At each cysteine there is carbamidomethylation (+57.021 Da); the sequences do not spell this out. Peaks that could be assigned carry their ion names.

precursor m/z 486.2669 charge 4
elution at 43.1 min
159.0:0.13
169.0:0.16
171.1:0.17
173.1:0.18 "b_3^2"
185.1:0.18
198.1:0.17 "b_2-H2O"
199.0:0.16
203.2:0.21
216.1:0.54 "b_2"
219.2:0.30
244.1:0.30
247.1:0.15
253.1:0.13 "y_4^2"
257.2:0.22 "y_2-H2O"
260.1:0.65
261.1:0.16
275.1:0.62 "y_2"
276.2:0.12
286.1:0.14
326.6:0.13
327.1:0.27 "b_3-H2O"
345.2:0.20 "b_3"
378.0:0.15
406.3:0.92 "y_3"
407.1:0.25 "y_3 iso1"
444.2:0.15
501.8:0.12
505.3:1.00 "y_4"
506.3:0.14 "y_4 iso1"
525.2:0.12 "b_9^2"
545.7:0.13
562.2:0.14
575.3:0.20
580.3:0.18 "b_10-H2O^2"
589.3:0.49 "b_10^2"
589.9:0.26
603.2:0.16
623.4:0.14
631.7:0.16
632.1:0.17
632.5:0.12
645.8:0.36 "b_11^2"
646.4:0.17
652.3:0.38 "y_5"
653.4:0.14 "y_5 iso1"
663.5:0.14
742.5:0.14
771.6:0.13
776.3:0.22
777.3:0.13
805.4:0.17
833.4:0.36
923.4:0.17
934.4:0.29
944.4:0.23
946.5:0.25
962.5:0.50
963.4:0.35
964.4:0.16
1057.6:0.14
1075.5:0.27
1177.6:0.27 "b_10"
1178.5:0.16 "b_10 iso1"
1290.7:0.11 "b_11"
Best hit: SKEGLTERFELFVMKK (secure, 99%)
Mods: none | Theoretical neutral mass: 1941.0394 Da | Precursor mass error: -0.4 ppm | Intensity explained: 44% | Backbone bonds with an ion: 8 of 15 | Protein match: Lysine--tRNA ligase (KARS1, Q15046) | Protein's organism: Homo sapiens | Measured neutral mass: 1941.038 Da | Stretches of unproven order: S1-K2, G4-F9

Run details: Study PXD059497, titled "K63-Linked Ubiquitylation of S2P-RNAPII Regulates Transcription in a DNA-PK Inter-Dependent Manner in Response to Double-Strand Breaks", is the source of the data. The biological material was derived from Homo sapiens. Conditions of this sample: strain: U2OS; material: cell lysate immunoprecipitate; treatment: neocarzinostatin; time: 2 h; antibody: control IgG; extract: immunoprecipitation, on-bead digestion. Digestion enzyme: trypsin. Spectra were recorded on Orbitrap Fusion Lumos using HCD fragmentation. Fragments were measured at unit resolution, so match them within 0.5 m/z.